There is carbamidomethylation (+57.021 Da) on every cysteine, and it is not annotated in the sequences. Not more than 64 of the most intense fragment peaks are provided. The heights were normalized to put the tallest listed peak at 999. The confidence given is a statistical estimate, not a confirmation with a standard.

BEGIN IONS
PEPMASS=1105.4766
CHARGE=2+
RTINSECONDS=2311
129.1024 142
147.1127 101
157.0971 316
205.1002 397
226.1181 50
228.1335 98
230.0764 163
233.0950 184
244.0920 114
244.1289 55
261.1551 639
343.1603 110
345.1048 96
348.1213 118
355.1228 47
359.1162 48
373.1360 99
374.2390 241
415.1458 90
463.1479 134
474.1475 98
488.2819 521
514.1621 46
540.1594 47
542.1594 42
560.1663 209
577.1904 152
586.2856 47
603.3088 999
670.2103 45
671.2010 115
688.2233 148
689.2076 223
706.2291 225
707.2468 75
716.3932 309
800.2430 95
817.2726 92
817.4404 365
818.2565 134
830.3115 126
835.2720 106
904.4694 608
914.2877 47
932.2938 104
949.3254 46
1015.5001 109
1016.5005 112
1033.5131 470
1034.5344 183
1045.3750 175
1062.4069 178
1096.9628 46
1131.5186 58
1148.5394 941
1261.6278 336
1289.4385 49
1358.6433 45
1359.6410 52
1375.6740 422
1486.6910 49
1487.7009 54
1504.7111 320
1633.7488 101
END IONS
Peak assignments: y1-H2O 129.1024; y1 147.1127; a2 205.1002; NL internal 228.1335; DN internal 230.0764; b2 233.0950; NE internal 244.0920; y2-NH3 244.1289; y2 261.1551; NLD internal 343.1603; DDN internal 345.1048; b3 348.1213; NEE-H2O internal 355.1228; DNE internal 359.1162; NEE internal 373.1360; y3 374.2390; b4 463.1479; DDNE internal 474.1475; y4 488.2819; b5-NH3 560.1663; b5 577.1904; y5-NH3 586.2856; y5 603.3088; b6-H2O 688.2233; b6-NH3 689.2076; b6 706.2291; y6 716.3932; b7-H2O 817.2726; y7 817.4404; b7-NH3 818.2565; b7 835.2720; y8 904.4694; b8-NH3 932.2938; b8 949.3254; y9-H2O 1015.5001; y9-H2O 13C 1016.5005; y9 1033.5131; b9-NH3 1045.3750; b9 1062.4069; precursor-NH3^2 1096.9628; y10-NH3 1131.5186; y10 1148.5394; y11 1261.6278; b11-NH3 1289.4385; y12-NH3 1358.6433; y12-NH3 13C 1359.6410; y12 1375.6740; y13-H2O 1486.6910; y13-H2O 13C 1487.7009; y13 1504.7111; y14 1633.7488
Top candidate: TMDDNEENLDESTIDNLNK
P(correct): 0.99
Modified residues: none
Elemental formula: C87H140N24O41S
Intensity explained: 89%
Organism: Homo sapiens
Measured neutral mass: 2208.939 Da
Stretches of unproven order: T1-M2

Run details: The sample was obtained from Homo sapiens. Fragmentation mode: HCD.